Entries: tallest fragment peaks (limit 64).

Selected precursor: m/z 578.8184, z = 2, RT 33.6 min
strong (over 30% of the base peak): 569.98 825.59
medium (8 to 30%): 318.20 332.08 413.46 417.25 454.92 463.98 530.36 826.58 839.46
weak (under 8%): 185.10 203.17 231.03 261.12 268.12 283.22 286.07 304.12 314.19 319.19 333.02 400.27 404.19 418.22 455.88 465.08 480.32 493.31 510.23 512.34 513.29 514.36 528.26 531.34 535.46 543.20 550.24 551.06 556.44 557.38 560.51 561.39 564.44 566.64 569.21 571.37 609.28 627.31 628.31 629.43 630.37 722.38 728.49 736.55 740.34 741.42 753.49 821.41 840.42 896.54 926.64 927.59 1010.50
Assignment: DDTPVVLVGNK (very strong, 99%)
Mods: none | Calculated monoisotopic mass: 1155.6136 Da | Cleavages seen: 6 of 10 | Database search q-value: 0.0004 | Observed mass: 1155.622 Da
Labelled peaks:
* 231.03 = b2
* 304.12 = a3
* 318.20 = y3
* 332.08 = b3
* 413.46 = y8^2+
* 417.25 = y4
* 418.22 = y4 M+1
* 454.92 = y9-18^2+
* 463.98 = y9^2+
* 513.29 = y5-17
* 528.26 = b5
* 530.36 = y5
* 531.34 = y5 M+1
* 569.98 = parent-18^2+
* 609.28 = b6-18
* 627.31 = b6
* 628.31 = b6 M+1
* 629.43 = y6
* 630.37 = y6 M+1
* 722.38 = b7-18
* 740.34 = b7
* 741.42 = b7 M+1
* 821.41 = b8-18
* 825.59 = y8
* 826.58 = y8 M+1
* 839.46 = b8
* 840.42 = b8 M+1
* 926.64 = y9
* 927.59 = y9 M+1

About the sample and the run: The sample: run type: standard; material: synthetic tryptic peptide pool. Acquired on Orbitrap Fusion ETD with CID. Fragment tolerance: 0.5 m/z. The peptides are synthetic standards.